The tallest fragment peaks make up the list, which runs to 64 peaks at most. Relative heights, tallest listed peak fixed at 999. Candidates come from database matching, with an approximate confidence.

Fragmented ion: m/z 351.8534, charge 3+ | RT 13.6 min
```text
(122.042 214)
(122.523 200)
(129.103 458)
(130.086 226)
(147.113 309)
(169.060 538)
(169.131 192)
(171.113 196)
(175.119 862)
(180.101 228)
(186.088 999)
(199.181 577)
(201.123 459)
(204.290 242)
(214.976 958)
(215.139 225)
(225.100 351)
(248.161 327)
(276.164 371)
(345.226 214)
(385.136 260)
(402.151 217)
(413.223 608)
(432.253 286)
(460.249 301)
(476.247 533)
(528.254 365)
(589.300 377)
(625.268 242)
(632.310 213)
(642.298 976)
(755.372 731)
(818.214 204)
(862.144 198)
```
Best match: LGQLNDHTR
Confidence: very high
PTMs: none
Monoisotopic mass: 1052.5363 Da
Mass error: +2.0 ppm
Explained intensity: 32%
Neutral mass: 1052.538 Da
Order not fixed by the main ion series: L1-G2
Ions assigned: b2 171.113 | y1 175.119 | y2 276.164 | y3 413.223 | y4 528.254 | y5-NH3 625.268 | y5 642.298 | y6 755.372

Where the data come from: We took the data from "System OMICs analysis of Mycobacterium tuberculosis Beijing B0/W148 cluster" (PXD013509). The sample originates from Mycobacterium tuberculosis. Cells grown statically in Middlebrook 7H9 with OADC, bead-beating lysis, SDS/DTT, 1D SDS-PAGE, in-gel trypsin digestion (fractionated or total load), C18 cleanup; nano-LC C18 with Q Exactive HF, data-dependent top-25 HCD. Sample conditions: material: cells; medium: Middlebrook 7H9 with OADC; extract: whole-cell lysate, in-gel trypsin digest. The sample was digested using trypsin.